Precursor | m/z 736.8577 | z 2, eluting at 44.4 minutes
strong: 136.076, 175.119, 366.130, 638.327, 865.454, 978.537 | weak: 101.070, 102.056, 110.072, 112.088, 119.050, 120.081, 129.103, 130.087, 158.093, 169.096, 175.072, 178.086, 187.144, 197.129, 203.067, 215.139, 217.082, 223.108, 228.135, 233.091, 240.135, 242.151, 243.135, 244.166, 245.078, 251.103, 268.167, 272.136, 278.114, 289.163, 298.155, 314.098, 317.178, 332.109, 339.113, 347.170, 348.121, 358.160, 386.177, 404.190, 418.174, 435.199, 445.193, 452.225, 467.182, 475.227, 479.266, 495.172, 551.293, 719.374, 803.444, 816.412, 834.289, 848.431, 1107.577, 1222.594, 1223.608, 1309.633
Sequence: YSDELQVSVYNR
Assignment confidence: 99%
Molecular formula: C64H97N17O23
Precursor mass error: +4.4 ppm
Intensity explained: 77%
Backbone bonds with an ion: 10 of 11
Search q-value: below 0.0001
Protein: Protein HflC (HMPREF9195_02292, A0AA87NSV3)
Measured neutral mass: 1471.701 Da
Residues whose order the peaks leave open: Q6-V7
Fragment annotation: 175.119: y1+, 289.163: y2+, 452.225: y3+, 551.293: y4+, 638.327: y5+, 865.454: y7+, 978.537: y8+, 1107.577: y9+, 1309.633: y11+, 251.103: b2+, 366.130: b3+, 495.172: b4+, 158.093: y1-NH3+, 272.136: y2-NH3+, 435.199: y3-NH3+, 848.431: y7-NH3+, 233.091: b2-H2O+, 348.121: b3-H2O+, 223.108: a2+, 175.072: SD-CO internal, 203.067: SD internal, 215.139: EL-CO internal, 217.082: DE-CO internal, 228.135: QV internal, 242.151: LQ internal, 243.135: EL internal, 245.078: DE internal, 278.114: YN internal, 314.098: SDE-H2O internal, 332.109: SDE internal, 358.160: DEL internal, 445.193: SDEL internal, 101.070: imm Q, 102.056: imm E, 112.088: imm R-NH3, 136.076: imm Y

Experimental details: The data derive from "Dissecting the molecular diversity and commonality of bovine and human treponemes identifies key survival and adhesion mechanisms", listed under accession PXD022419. Sample details: material: cell pellet. Digest: trypsin. The instrument used was Q Exactive.